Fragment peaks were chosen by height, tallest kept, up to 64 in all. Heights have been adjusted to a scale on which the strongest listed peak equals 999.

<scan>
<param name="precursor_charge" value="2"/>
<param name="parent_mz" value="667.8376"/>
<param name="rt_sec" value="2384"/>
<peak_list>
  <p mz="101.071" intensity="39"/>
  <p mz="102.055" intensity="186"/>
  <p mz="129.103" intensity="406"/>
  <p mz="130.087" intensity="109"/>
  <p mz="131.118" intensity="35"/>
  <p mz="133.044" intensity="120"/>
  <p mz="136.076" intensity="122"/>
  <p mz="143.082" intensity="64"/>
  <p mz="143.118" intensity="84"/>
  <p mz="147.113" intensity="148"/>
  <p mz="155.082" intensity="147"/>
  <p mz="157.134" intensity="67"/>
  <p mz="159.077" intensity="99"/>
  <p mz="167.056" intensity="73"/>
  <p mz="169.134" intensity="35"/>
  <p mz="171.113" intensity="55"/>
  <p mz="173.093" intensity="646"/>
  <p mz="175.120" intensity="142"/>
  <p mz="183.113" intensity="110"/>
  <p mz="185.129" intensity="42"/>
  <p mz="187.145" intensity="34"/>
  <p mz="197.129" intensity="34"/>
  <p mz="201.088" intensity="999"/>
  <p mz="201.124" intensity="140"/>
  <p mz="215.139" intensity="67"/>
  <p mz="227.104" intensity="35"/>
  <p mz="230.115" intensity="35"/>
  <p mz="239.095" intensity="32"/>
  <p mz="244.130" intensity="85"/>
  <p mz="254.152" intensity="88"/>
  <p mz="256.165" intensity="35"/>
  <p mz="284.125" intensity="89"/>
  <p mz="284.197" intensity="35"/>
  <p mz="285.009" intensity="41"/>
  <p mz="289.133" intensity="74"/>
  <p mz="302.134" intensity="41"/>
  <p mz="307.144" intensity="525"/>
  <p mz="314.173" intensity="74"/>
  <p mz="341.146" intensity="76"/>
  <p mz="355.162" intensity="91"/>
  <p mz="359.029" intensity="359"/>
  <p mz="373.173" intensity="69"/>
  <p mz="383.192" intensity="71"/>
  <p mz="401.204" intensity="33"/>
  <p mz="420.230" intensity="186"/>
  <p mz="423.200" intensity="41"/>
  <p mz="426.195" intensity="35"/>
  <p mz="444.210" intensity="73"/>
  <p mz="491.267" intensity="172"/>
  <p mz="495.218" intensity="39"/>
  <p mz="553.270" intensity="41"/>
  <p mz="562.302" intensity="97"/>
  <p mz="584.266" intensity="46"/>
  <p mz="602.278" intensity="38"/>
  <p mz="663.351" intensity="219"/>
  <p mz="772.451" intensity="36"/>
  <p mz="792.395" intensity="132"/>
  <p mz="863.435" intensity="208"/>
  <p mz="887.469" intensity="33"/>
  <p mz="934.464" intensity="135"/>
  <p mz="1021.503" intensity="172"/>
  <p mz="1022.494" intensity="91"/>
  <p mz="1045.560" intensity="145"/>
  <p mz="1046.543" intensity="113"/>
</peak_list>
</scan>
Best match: AELSAAETAALC(cam)K
Conf.: secure, 99%
Modified residues: carbamidomethylation on C12
Elemental formula: C55H95N15O21S
Error: +4.4 ppm
Matched intensity: 70%
Backbone bonds with an ion: 11 of 12
From protein: Lysine--tRNA ligase (lysS, A0AA87TFK7)
Measured neutral mass: 1333.661 Da
Order not fixed by the main ion series: A1-E2
Assigned peaks: {"102.055": "E immonium", "129.103": "y1-H2O", "130.087": "y1-NH3", "133.044": "C(cam) immonium", "143.082": "int(AA)", "147.113": "y1", "157.134": "int(AL-CO)", "159.077": "int(SA)", "173.093": "a2", "183.113": "int(LS-H2O)", "185.129": "int(AL)", "201.088": "b2", "201.124": "int(LS)", "230.115": "int(SAA)", "244.130": "int(TAA)", "256.165": "int(AAL)", "284.125": "int(AET-H2O)", "289.133": "y2-H2O", "302.134": "int(AET)", "307.144": "y2", "314.173": "b3", "373.173": "int(AAET)", "383.192": "b4-H2O", "401.204": "b4", "420.230": "y3", "491.267": "y4", "562.302": "y5", "663.351": "y6", "792.395": "y7", "863.435": "y8", "934.464": "y9", "1021.503": "y10"}

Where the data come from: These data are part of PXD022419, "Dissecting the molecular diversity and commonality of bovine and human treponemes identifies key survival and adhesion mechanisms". Sample details: organism: Treponema sp. T19; material: cell pellet. The proteins underwent trypsin digestion. Note that the instrument was Q Exactive.